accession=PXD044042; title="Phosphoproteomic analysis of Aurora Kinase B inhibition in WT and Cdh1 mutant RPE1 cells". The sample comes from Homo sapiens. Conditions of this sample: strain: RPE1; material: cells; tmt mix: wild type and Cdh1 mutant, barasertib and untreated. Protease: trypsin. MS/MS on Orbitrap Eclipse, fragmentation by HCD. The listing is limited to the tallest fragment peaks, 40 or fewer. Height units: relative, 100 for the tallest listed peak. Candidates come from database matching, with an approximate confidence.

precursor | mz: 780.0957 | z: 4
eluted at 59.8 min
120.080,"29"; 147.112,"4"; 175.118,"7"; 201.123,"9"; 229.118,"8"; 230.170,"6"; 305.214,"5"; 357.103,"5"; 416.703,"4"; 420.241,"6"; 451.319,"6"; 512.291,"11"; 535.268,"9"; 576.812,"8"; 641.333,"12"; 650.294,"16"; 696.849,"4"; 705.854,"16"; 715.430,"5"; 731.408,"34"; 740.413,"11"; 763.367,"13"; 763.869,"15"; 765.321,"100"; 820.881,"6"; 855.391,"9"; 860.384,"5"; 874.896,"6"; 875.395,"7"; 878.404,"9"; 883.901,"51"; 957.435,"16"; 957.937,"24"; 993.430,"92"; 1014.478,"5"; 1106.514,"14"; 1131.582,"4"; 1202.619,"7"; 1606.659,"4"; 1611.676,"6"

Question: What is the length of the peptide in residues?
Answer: The peptide is 21 residues long.

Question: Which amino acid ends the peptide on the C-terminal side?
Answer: Arginine (R)

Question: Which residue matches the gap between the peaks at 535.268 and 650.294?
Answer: A gap of 115.026 fits aspartate (D), residue mass 115.027.

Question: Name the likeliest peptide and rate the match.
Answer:
1. (+304.21)-DDDDIDLFGS(+79.97)DDEEESEEAK(+304.21)R - 0.99

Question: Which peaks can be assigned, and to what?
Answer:
- 120.080: imm F
- 175.118: y1
- 201.123: int DI-CO
- 229.118: int DI
- 305.214: tag ion
- 420.241: b1
- 512.291: y6 2+
- 535.268: b2
- 576.812: y7 2+
- 641.333: y8 2+
- 650.294: b3
- 696.849: y9-H2O 2+
- 705.854: y9 2+
- 763.367: y10 2+
- 763.869: y10 2+ 13C
- 765.321: b4
- 820.881: y11 2+
- 855.391: y12-H3PO4 2+
- 878.404: b5
- 883.901: y13-H3PO4 2+
- 957.435: y14-H3PO4 2+
- 957.937: y14-H3PO4 2+ 13C
- 993.430: b6
- 1106.514: b7

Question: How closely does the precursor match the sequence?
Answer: Error +1.8 ppm vs. calculated m/z 780.0943.